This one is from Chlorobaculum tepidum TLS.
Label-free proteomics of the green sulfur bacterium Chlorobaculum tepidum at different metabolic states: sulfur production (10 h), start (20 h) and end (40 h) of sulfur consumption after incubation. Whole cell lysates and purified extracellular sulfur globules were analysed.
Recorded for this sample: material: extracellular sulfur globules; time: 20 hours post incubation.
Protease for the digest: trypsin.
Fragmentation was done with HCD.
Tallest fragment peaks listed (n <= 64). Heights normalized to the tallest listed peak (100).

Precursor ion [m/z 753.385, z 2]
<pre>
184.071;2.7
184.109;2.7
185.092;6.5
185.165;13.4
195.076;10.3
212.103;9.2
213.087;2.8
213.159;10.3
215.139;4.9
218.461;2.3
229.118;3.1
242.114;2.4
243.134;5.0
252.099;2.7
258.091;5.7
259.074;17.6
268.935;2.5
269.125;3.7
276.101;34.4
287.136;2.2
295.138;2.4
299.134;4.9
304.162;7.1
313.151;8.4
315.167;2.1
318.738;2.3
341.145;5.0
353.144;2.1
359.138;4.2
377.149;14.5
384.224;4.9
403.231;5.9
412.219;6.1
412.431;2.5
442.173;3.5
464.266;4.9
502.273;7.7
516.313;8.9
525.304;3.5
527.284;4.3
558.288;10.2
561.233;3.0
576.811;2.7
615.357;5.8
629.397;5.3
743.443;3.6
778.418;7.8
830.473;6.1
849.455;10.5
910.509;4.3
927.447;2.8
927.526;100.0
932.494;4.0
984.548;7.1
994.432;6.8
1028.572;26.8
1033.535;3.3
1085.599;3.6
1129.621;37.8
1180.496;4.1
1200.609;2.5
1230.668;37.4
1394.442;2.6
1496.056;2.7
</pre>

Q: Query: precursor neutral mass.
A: 1504.755 Da, from (m/z − 1.00728) × 2.

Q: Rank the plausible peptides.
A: M[+15.9949]QTTTPSNIIVER
Est. probability: 0.99

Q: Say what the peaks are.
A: 185.092 [int. PS] | 185.165 [int. IV-28] | 212.103 [b2-64] | 213.159 [int. IV] | 229.118 [int. VE] | 258.091 [b2-18] | 259.074 [b2-17] | 276.101 [b2] | 287.136 [y2-17] | 299.134 [int. PSN] | 304.162 [y2] | 313.151 [b3-64] | 315.167 [int. SNI] | 359.138 [b3-18] | 377.149 [b3] | 403.231 [y3] | 412.219 [int. PSNI] | 464.266 [y8^2] | 516.313 [y4] | 525.304 [int. PSNII] | 561.233 [b5-18] | 629.397 [y5] | 743.443 [y6] | 830.473 [y7] | 927.526 [y8] | 1028.572 [y9] | 1129.621 [y10] | 1230.668 [y11]

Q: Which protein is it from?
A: CBS domain protein (CT1038, Q8KDK9), residues 1 to 13.